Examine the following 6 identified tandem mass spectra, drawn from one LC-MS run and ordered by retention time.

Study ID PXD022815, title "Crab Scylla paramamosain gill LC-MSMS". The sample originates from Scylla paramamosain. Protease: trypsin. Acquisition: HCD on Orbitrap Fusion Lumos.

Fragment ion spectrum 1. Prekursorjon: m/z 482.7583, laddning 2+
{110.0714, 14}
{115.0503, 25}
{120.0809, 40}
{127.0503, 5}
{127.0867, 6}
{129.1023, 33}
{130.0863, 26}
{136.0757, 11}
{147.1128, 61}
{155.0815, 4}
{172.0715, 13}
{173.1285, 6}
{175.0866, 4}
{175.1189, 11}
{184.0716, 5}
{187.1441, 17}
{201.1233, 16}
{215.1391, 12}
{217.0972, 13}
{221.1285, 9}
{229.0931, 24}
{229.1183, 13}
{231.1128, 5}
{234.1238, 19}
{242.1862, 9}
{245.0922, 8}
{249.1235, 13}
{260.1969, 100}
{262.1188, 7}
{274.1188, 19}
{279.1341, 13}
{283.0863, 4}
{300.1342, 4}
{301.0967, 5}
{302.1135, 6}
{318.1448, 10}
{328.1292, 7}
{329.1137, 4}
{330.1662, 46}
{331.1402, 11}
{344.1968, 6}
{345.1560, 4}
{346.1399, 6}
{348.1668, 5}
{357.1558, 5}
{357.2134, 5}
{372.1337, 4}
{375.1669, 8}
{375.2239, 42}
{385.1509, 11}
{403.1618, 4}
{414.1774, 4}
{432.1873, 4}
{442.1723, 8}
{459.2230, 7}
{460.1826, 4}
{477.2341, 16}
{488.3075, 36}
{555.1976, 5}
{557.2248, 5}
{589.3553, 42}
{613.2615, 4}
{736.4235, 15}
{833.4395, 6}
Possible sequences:
1. GGNFTIDIK	almost certain, 99%
Mods: none | Molecular formula: C43H69N11O14 | Calculated monoisotopic mass: 963.5025 Da | Bonds covered: 7 of 8 | Stretches of unproven order: none
Assignments:
{110.0714, 14} (unknown)
{115.0503, 25} (b2)
{120.0809, 40} (F immonium)
{127.0503, 5} (unknown)
{127.0867, 6} (unknown)
{129.1023, 33} (y1-18)
{130.0863, 26} (y1-17)
{136.0757, 11} (unknown)
{147.1128, 61} (y1)
{155.0815, 4} (unknown)
{172.0715, 13} (GN internal)
{173.1285, 6} (unknown)
{175.0866, 4} (unknown)
{175.1189, 11} (unknown)
{184.0716, 5} (unknown)
{187.1441, 17} (TI-28 internal)
{201.1233, 16} (ID-28 internal)
{215.1391, 12} (TI internal)
{217.0972, 13} (unknown)
{221.1285, 9} (FT-28 internal)
{229.0931, 24} (b3)
{229.1183, 13} (ID internal)
{231.1128, 5} (FT-18 internal)
{234.1238, 19} (NF-28 internal)
{242.1862, 9} (y2-18)
{245.0922, 8} (unknown)
{249.1235, 13} (FT internal)
{260.1969, 100} (y2)
{262.1188, 7} (NF internal)
{274.1188, 19} (unknown)
{279.1341, 13} (unknown)
{283.0863, 4} (unknown)
{300.1342, 4} (unknown)
{301.0967, 5} (unknown)
{302.1135, 6} (unknown)
{318.1448, 10} (unknown)
{328.1292, 7} (unknown)
{329.1137, 4} (unknown)
{330.1662, 46} (TID internal)
{331.1402, 11} (unknown)
{344.1968, 6} (unknown)
{345.1560, 4} (unknown)
{346.1399, 6} (unknown)
{348.1668, 5} (unknown)
{357.1558, 5} (unknown)
{357.2134, 5} (y3-18)
{372.1337, 4} (unknown)
{375.1669, 8} (unknown)
{375.2239, 42} (y3)
{385.1509, 11} (unknown)
{403.1618, 4} (unknown)
{414.1774, 4} (unknown)
{432.1873, 4} (unknown)
{442.1723, 8} (unknown)
{459.2230, 7} (unknown)
{460.1826, 4} (b5-17)
{477.2341, 16} (FTID internal)
{488.3075, 36} (y4)
{555.1976, 5} (unknown)
{557.2248, 5} (unknown)
{589.3553, 42} (y5)
{613.2615, 4} (unknown)
{736.4235, 15} (y6)
{833.4395, 6} (y7-17)

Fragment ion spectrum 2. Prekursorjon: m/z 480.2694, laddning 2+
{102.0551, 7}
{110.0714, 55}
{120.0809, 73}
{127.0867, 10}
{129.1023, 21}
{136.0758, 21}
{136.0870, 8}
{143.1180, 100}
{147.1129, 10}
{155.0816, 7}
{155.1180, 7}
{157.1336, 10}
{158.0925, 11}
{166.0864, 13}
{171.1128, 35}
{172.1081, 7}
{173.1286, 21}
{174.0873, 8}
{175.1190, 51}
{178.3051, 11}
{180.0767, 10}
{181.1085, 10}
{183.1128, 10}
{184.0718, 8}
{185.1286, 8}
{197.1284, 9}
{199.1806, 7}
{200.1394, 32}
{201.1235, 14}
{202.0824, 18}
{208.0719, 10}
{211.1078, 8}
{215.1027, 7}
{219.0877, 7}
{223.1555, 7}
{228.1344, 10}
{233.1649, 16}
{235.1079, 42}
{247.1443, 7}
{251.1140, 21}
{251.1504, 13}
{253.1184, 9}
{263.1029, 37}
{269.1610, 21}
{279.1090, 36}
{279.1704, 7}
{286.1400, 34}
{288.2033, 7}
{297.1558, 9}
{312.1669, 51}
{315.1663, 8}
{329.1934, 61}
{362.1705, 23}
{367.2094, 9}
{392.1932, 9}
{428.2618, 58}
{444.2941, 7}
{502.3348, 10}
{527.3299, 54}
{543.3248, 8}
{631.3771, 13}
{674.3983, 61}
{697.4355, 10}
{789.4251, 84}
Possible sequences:
1. AVDFVVPGR	almost certain, 99%
Mods: none | Molecular formula: C44H70N12O12 | Calculated monoisotopic mass: 958.5236 Da | Bonds covered: 6 of 8 | Stretches of unproven order: A1-V2, P7-G8
Assignments:
{102.0551, 7} (unknown)
{110.0714, 55} (unknown)
{120.0809, 73} (F immonium)
{127.0867, 10} (PG-28 internal)
{129.1023, 21} (unknown)
{136.0758, 21} (unknown)
{136.0870, 8} (unknown)
{143.1180, 100} (a2)
{147.1129, 10} (unknown)
{155.0816, 7} (PG internal)
{155.1180, 7} (unknown)
{157.1336, 10} (unknown)
{158.0925, 11} (y1-17)
{166.0864, 13} (unknown)
{171.1128, 35} (b2)
{172.1081, 7} (unknown)
{173.1286, 21} (unknown)
{174.0873, 8} (unknown)
{175.1190, 51} (y1)
{178.3051, 11} (unknown)
{180.0767, 10} (unknown)
{181.1085, 10} (unknown)
{183.1128, 10} (unknown)
{184.0718, 8} (unknown)
{185.1286, 8} (unknown)
{197.1284, 9} (VP internal)
{199.1806, 7} (unknown)
{200.1394, 32} (unknown)
{201.1235, 14} (unknown)
{202.0824, 18} (unknown)
{208.0719, 10} (unknown)
{211.1078, 8} (unknown)
{215.1027, 7} (VD internal)
{219.0877, 7} (unknown)
{223.1555, 7} (unknown)
{228.1344, 10} (unknown)
{233.1649, 16} (unknown)
{235.1079, 42} (DF-28 internal)
{247.1443, 7} (FV internal)
{251.1140, 21} (unknown)
{251.1504, 13} (unknown)
{253.1184, 9} (unknown)
{263.1029, 37} (DF internal)
{269.1610, 21} (unknown)
{279.1090, 36} (unknown)
{279.1704, 7} (unknown)
{286.1400, 34} (b3)
{288.2033, 7} (unknown)
{297.1558, 9} (unknown)
{312.1669, 51} (y3-17)
{315.1663, 8} (unknown)
{329.1934, 61} (y3)
{362.1705, 23} (VDF internal)
{367.2094, 9} (unknown)
{392.1932, 9} (unknown)
{428.2618, 58} (y4)
{444.2941, 7} (unknown)
{502.3348, 10} (unknown)
{527.3299, 54} (y5)
{543.3248, 8} (unknown)
{631.3771, 13} (unknown)
{674.3983, 61} (y6)
{697.4355, 10} (unknown)
{789.4251, 84} (y7)

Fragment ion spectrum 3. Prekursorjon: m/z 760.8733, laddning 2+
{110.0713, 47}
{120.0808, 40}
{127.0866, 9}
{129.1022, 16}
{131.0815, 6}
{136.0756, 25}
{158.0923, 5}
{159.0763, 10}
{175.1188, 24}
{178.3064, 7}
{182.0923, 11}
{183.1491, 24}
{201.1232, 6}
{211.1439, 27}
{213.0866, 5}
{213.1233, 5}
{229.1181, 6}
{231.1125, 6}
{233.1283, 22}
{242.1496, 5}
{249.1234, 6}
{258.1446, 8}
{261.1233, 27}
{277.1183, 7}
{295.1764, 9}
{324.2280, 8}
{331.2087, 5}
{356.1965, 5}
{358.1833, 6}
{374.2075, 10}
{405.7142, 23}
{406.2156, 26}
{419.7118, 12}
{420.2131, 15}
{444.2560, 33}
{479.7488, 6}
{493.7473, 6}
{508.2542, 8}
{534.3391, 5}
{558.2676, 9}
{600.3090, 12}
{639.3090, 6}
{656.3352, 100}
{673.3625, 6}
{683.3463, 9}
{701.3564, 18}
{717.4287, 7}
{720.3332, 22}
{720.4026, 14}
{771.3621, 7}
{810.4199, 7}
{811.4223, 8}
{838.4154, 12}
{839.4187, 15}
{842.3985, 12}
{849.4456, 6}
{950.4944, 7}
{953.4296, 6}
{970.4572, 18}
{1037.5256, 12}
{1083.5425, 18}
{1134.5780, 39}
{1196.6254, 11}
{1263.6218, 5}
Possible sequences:
1. YPLLQADPDSM(ox)VR	highly likely, 90%
Mods: oxidation on M11 | Molecular formula: C66H105N17O22S | Calculated monoisotopic mass: 1519.7341 Da | Bonds covered: 5 of 12 | Stretches of unproven order: Y1-P2, L4-D7, P8-D9, S10-V12
Assignments:
{110.0713, 47} (unknown)
{120.0808, 40} (unknown)
{127.0866, 9} (unknown)
{129.1022, 16} (unknown)
{131.0815, 6} (unknown)
{136.0756, 25} (Y immonium)
{158.0923, 5} (y1-17)
{159.0763, 10} (unknown)
{175.1188, 24} (y1)
{178.3064, 7} (unknown)
{182.0923, 11} (unknown)
{183.1491, 24} (unknown)
{201.1232, 6} (unknown)
{211.1439, 27} (unknown)
{213.0866, 5} (unknown)
{213.1233, 5} (unknown)
{229.1181, 6} (unknown)
{231.1125, 6} (unknown)
{233.1283, 22} (a2)
{242.1496, 5} (unknown)
{249.1234, 6} (unknown)
{258.1446, 8} (unknown)
{261.1233, 27} (b2)
{277.1183, 7} (unknown)
{295.1764, 9} (unknown)
{324.2280, 8} (unknown)
{331.2087, 5} (unknown)
{356.1965, 5} (b3-18)
{358.1833, 6} (unknown)
{374.2075, 10} (b3)
{405.7142, 23} (unknown)
{406.2156, 26} (unknown)
{419.7118, 12} (unknown)
{420.2131, 15} (unknown)
{444.2560, 33} (y4-64)
{479.7488, 6} (unknown)
{493.7473, 6} (unknown)
{508.2542, 8} (y4)
{534.3391, 5} (unknown)
{558.2676, 9} (unknown)
{600.3090, 12} (unknown)
{639.3090, 6} (unknown)
{656.3352, 100} (y6-64)
{673.3625, 6} (unknown)
{683.3463, 9} (unknown)
{701.3564, 18} (unknown)
{717.4287, 7} (unknown)
{720.3332, 22} (y6)
{720.4026, 14} (unknown)
{771.3621, 7} (y7-64)
{810.4199, 7} (unknown)
{811.4223, 8} (unknown)
{838.4154, 12} (unknown)
{839.4187, 15} (unknown)
{842.3985, 12} (y8-64)
{849.4456, 6} (unknown)
{950.4944, 7} (unknown)
{953.4296, 6} (unknown)
{970.4572, 18} (y9-64)
{1037.5256, 12} (unknown)
{1083.5425, 18} (y10-64)
{1134.5780, 39} (unknown)
{1196.6254, 11} (y11-64)
{1263.6218, 5} (unknown)

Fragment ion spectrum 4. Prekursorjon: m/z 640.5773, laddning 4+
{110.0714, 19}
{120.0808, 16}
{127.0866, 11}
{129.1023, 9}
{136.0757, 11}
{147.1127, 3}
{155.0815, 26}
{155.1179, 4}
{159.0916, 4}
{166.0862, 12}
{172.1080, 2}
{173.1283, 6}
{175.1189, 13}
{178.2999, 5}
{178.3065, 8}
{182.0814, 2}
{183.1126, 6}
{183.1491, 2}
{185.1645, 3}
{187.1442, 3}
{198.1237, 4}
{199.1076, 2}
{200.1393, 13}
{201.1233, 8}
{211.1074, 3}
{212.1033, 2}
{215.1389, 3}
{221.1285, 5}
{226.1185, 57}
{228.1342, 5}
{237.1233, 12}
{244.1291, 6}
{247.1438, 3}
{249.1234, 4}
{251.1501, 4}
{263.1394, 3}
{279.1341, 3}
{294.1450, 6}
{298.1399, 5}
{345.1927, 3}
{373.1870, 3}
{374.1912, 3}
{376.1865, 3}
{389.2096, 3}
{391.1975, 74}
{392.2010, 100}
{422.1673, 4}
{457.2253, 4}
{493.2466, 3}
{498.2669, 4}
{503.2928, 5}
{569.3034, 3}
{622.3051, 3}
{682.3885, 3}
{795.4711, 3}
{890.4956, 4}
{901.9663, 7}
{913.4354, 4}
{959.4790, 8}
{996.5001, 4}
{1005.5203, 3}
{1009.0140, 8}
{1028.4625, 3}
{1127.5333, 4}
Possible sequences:
1. NLDSIVDGSARPTLDDLHHNTLR	highly likely, 90%
Mods: none | Molecular formula: C107H175N35O38 | Calculated monoisotopic mass: 2558.2837 Da | Bonds covered: 10 of 22 | Stretches of unproven order: N1-L2, D3-I5, G8-L14, N20-L22
Assignments:
{110.0714, 19} (H immonium)
{120.0808, 16} (unknown)
{127.0866, 11} (unknown)
{129.1023, 9} (unknown)
{136.0757, 11} (unknown)
{147.1127, 3} (unknown)
{155.0815, 26} (unknown)
{155.1179, 4} (unknown)
{159.0916, 4} (unknown)
{166.0862, 12} (unknown)
{172.1080, 2} (unknown)
{173.1283, 6} (unknown)
{175.1189, 13} (y1)
{178.2999, 5} (unknown)
{178.3065, 8} (unknown)
{182.0814, 2} (unknown)
{183.1126, 6} (unknown)
{183.1491, 2} (unknown)
{185.1645, 3} (unknown)
{187.1442, 3} (unknown)
{198.1237, 4} (unknown)
{199.1076, 2} (unknown)
{200.1393, 13} (a2)
{201.1233, 8} (unknown)
{211.1074, 3} (b2-17)
{212.1033, 2} (unknown)
{215.1389, 3} (unknown)
{221.1285, 5} (unknown)
{226.1185, 57} (unknown)
{228.1342, 5} (b2)
{237.1233, 12} (unknown)
{244.1291, 6} (unknown)
{247.1438, 3} (unknown)
{249.1234, 4} (unknown)
{251.1501, 4} (unknown)
{263.1394, 3} (unknown)
{279.1341, 3} (unknown)
{294.1450, 6} (unknown)
{298.1399, 5} (unknown)
{345.1927, 3} (unknown)
{373.1870, 3} (unknown)
{374.1912, 3} (y9^3+)
{376.1865, 3} (unknown)
{389.2096, 3} (y6^2+)
{391.1975, 74} (unknown)
{392.2010, 100} (unknown)
{422.1673, 4} (unknown)
{457.2253, 4} (unknown)
{493.2466, 3} (unknown)
{498.2669, 4} (unknown)
{503.2928, 5} (y4)
{569.3034, 3} (unknown)
{622.3051, 3} (unknown)
{682.3885, 3} (unknown)
{795.4711, 3} (unknown)
{890.4956, 4} (y7)
{901.9663, 7} (y16^2+)
{913.4354, 4} (unknown)
{959.4790, 8} (y17^2+)
{996.5001, 4} (unknown)
{1005.5203, 3} (y8)
{1009.0140, 8} (y18^2+)
{1028.4625, 3} (unknown)
{1127.5333, 4} (unknown)

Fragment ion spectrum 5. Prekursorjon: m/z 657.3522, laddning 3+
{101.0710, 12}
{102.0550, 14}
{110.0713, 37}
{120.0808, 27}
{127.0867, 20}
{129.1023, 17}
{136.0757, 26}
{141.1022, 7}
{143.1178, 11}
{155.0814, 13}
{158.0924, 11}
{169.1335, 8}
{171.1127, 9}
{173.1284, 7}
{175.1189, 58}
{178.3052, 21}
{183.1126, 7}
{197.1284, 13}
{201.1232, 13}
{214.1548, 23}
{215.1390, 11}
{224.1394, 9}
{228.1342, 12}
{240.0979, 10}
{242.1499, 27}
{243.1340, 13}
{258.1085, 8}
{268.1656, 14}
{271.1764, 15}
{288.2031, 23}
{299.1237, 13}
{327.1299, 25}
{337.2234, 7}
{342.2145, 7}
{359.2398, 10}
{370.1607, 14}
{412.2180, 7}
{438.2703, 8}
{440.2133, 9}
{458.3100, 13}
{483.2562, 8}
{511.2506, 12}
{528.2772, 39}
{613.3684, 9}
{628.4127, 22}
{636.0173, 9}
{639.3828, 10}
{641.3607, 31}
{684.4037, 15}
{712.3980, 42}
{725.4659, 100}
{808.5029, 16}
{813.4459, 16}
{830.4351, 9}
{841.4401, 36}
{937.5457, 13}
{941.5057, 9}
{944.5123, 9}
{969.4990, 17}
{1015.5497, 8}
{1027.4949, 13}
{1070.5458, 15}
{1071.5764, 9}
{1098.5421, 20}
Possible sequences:
1. REIEIAEQEM(ox)PGIVALR	almost certain, 99%
Mods: oxidation on M10 | Molecular formula: C84H144N24O28S | Calculated monoisotopic mass: 1969.0303 Da | Bonds covered: 12 of 16 | Stretches of unproven order: R1-E4, G12-I13
Assignments:
{101.0710, 12} (Q immonium)
{102.0550, 14} (E immonium)
{110.0713, 37} (unknown)
{120.0808, 27} (unknown)
{127.0867, 20} (PG-28 internal)
{129.1023, 17} (unknown)
{136.0757, 26} (unknown)
{141.1022, 7} (unknown)
{143.1178, 11} (GI-28 internal)
{155.0814, 13} (PG internal)
{158.0924, 11} (y1-17)
{169.1335, 8} (unknown)
{171.1127, 9} (GI internal)
{173.1284, 7} (unknown)
{175.1189, 58} (y1)
{178.3052, 21} (unknown)
{183.1126, 7} (unknown)
{197.1284, 13} (unknown)
{201.1232, 13} (unknown)
{214.1548, 23} (unknown)
{215.1390, 11} (EI-28 internal)
{224.1394, 9} (unknown)
{228.1342, 12} (unknown)
{240.0979, 10} (EQ-18 internal)
{242.1499, 27} (unknown)
{243.1340, 13} (EI internal)
{258.1085, 8} (EQ internal)
{268.1656, 14} (PGI internal)
{271.1764, 15} (y2-17)
{288.2031, 23} (y2)
{299.1237, 13} (unknown)
{327.1299, 25} (unknown)
{337.2234, 7} (unknown)
{342.2145, 7} (y3-17)
{359.2398, 10} (y3)
{370.1607, 14} (unknown)
{412.2180, 7} (b7-18^2+)
{438.2703, 8} (PGIVA internal)
{440.2133, 9} (unknown)
{458.3100, 13} (y4)
{483.2562, 8} (unknown)
{511.2506, 12} (b4-17)
{528.2772, 39} (b4)
{613.3684, 9} (a5)
{628.4127, 22} (y6)
{636.0173, 9} (precursor-64^3+)
{639.3828, 10} (unknown)
{641.3607, 31} (b5)
{684.4037, 15} (a6)
{712.3980, 42} (b6)
{725.4659, 100} (y7)
{808.5029, 16} (y8-64)
{813.4459, 16} (a7)
{830.4351, 9} (unknown)
{841.4401, 36} (b7)
{937.5457, 13} (y9-64)
{941.5057, 9} (a8)
{944.5123, 9} (unknown)
{969.4990, 17} (b8)
{1015.5497, 8} (unknown)
{1027.4949, 13} (unknown)
{1070.5458, 15} (a9)
{1071.5764, 9} (unknown)
{1098.5421, 20} (b9)

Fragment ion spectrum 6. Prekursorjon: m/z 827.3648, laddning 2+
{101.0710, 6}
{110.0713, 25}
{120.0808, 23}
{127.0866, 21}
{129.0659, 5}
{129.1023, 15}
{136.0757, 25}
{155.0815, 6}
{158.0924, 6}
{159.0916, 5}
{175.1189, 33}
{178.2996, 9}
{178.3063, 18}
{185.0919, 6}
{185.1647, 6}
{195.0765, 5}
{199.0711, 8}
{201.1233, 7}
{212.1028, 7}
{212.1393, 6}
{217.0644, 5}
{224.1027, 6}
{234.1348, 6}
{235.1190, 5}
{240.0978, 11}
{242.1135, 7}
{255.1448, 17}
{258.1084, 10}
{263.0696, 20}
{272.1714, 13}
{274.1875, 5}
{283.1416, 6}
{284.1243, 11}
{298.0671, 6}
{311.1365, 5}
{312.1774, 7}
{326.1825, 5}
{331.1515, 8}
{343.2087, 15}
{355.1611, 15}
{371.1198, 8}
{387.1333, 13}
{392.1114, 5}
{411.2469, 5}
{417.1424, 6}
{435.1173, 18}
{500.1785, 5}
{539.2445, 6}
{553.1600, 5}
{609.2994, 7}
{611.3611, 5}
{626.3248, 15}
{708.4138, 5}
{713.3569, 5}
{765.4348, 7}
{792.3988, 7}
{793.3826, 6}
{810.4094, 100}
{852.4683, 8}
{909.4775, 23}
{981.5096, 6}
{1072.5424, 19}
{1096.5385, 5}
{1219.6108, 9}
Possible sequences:
1. M(ox)DGDFYVPSPGEAPR	almost certain, 99%
Mods: oxidation on M1 | Molecular formula: C72H104N18O25S | Calculated monoisotopic mass: 1652.7141 Da | Bonds covered: 10 of 14 | Stretches of unproven order: M1-D2, G3-D4, P10-E12
Assignments:
{101.0710, 6} (unknown)
{110.0713, 25} (unknown)
{120.0808, 23} (F immonium)
{127.0866, 21} (PG-28 internal)
{129.0659, 5} (unknown)
{129.1023, 15} (unknown)
{136.0757, 25} (Y immonium)
{155.0815, 6} (PG internal)
{158.0924, 6} (y1-17)
{159.0916, 5} (unknown)
{175.1189, 33} (y1)
{178.2996, 9} (unknown)
{178.3063, 18} (unknown)
{185.0919, 6} (PS internal)
{185.1647, 6} (unknown)
{195.0765, 5} (unknown)
{199.0711, 8} (b2-64)
{201.1233, 7} (unknown)
{212.1028, 7} (unknown)
{212.1393, 6} (unknown)
{217.0644, 5} (unknown)
{224.1027, 6} (SPG-18 internal)
{234.1348, 6} (unknown)
{235.1190, 5} (unknown)
{240.0978, 11} (GEA-18 internal)
{242.1135, 7} (SPG internal)
{255.1448, 17} (y2-17)
{258.1084, 10} (GEA internal)
{263.0696, 20} (b2)
{272.1714, 13} (y2)
{274.1875, 5} (unknown)
{283.1416, 6} (FY-28 internal)
{284.1243, 11} (PGE internal)
{298.0671, 6} (unknown)
{311.1365, 5} (FY internal)
{312.1774, 7} (unknown)
{326.1825, 5} (y3-17)
{331.1515, 8} (unknown)
{343.2087, 15} (y3)
{355.1611, 15} (PGEA internal)
{371.1198, 8} (b4-64)
{387.1333, 13} (unknown)
{392.1114, 5} (unknown)
{411.2469, 5} (unknown)
{417.1424, 6} (unknown)
{435.1173, 18} (b4)
{500.1785, 5} (unknown)
{539.2445, 6} (PSPGEA internal)
{553.1600, 5} (unknown)
{609.2994, 7} (y6-17)
{611.3611, 5} (unknown)
{626.3248, 15} (y6)
{708.4138, 5} (unknown)
{713.3569, 5} (y7)
{765.4348, 7} (unknown)
{792.3988, 7} (y8-18)
{793.3826, 6} (y8-17)
{810.4094, 100} (y8)
{852.4683, 8} (unknown)
{909.4775, 23} (y9)
{981.5096, 6} (unknown)
{1072.5424, 19} (y10)
{1096.5385, 5} (unknown)
{1219.6108, 9} (y11)